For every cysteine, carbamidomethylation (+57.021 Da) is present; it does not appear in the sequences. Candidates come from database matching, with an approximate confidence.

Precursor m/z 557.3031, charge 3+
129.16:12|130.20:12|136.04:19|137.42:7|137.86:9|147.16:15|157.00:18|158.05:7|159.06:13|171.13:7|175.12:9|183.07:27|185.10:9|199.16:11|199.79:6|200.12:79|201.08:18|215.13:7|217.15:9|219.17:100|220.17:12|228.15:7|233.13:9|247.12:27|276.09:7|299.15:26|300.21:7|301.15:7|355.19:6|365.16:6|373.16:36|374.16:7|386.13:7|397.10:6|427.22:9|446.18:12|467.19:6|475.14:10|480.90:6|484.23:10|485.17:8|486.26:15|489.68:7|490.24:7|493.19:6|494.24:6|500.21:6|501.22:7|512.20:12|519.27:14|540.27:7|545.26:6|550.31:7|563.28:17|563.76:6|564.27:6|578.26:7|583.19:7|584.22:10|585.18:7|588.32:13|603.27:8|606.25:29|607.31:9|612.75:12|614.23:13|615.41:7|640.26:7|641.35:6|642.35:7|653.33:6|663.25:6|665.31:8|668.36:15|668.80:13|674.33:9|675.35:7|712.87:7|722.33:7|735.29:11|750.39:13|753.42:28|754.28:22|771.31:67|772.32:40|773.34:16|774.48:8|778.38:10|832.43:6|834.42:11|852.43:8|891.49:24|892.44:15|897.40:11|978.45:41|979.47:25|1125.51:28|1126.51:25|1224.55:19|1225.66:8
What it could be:
1. FVAQVFSGGYKLPEK (confidence 99%)
Modified residues: none
Formula: C80H120N18O21
Precursor mass error: -0.0 ppm
Intensity explained: 37%
Cleavages seen: 11 of 14
Protein: 4-hydroxybenzoate brominase (decarboxylating) (Tery_3826, Q10Y04)
Marked peaks: {"y1": 147.16, "y2": 276.09, "y3": 373.16, "y4": 486.26, "y5": 614.23, "y7": 834.42, "y8": 891.49, "y9": 978.45, "y9^2": 489.68, "y10": 1125.51, "y10^2": 563.28, "y11": 1224.55, "y11^2": 612.75, "b2": 247.12, "b5": 545.26, "y3-18": 355.19, "b6-18": 674.33, "b12-18^2": 640.26, "a2": 219.17, "b4 or y8^2": 446.18, "imm. Y": 136.04, "y3 iso1": 374.16, "y5 iso1": 615.41, "y8 iso1": 892.44, "y9 iso1": 979.47, "y10 iso1": 1126.51, "y11 iso1": 1225.66}

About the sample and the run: Species sampled: Trichodesmium erythraeum IMS101. Peptides were generated by digestion with trypsin. Source instrument: Orbitrap Fusion. Fragments were measured at unit resolution, so match them within 0.5 m/z.